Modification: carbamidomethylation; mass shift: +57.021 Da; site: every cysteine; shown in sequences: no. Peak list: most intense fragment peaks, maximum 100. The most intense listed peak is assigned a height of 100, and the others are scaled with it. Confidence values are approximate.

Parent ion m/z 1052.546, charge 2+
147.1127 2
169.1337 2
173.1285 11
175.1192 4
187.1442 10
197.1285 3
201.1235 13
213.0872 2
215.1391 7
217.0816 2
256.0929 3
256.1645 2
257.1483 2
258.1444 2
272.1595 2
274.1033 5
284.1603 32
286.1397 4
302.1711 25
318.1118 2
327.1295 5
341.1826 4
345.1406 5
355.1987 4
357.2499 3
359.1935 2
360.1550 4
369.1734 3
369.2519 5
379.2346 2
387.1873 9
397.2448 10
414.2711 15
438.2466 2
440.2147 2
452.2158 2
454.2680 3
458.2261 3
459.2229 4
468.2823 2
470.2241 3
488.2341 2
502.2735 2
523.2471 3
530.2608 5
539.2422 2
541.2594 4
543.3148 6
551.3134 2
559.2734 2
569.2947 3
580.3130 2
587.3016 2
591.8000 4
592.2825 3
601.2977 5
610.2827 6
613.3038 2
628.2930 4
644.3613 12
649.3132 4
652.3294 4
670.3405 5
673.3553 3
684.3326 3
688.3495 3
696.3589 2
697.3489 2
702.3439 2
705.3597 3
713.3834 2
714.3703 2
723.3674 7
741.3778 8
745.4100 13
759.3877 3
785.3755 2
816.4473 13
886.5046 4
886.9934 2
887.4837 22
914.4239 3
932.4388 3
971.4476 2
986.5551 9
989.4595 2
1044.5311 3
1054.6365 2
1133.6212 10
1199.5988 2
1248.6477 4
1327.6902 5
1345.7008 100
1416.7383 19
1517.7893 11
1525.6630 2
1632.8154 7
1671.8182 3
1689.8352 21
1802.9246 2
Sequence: SLTIGDTAPDFVAATTEGPIK
P(correct): 0.99
Other possibilities: none in contention
Mods: none | Chemical formula: C93H150N22O33 | Intensity explained: 77% | Species: Frankia alni | Observed mass: 2103.077 Da
Ion assignments: 147.11 [y1], 357.25 [y3], 414.27 [y4], 543.31 [y5], 644.36 [y6], 745.41 [y7], 816.45 [y8], 887.48 [y9], 986.56 [y10], 1133.62 [y11], 1248.65 [y12], 1345.70 [y13], 673.36 [y13++], 1416.74 [y14], 1517.79 [y15], 1632.82 [y16], 1689.84 [y17], 1802.92 [y18], 201.12 [b2], 302.17 [b3], 587.30 [b6], 688.35 [b7], 759.39 [b8], 1327.69 [y13-H2O], 1671.82 [y17-H2O], 284.16 [b3-H2O], 397.24 [b4-H2O], 454.27 [b5-H2O], 569.29 [b6-H2O], 670.34 [b7-H2O], 741.38 [b8-H2O], 1199.60 [b12-H2O], 173.13 [a2], 187.14 [int. LT-CO], 197.13 [int. LT-H2O], 213.09 [int. PD], 215.14 [int. LT], 217.08 [int. DT], 256.09 [int. GDT-H2O], 272.16 [int. TIG], 274.10 [int. GDT], 286.14 [int. IGD], 345.14 [int. GDTA], 360.16 [int. PDF], 387.19 [int. TIGD], 459.22 [int. PDFV], 530.26 [int. PDFVA], 601.30 [int. PDFVAA]

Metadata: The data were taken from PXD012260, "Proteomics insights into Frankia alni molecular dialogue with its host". Taxon: Frankia alni ACN14a. Experimental condition: strain: ACN14a. Peptides were produced with trypsin as the protease. The instrument was Q Exactive.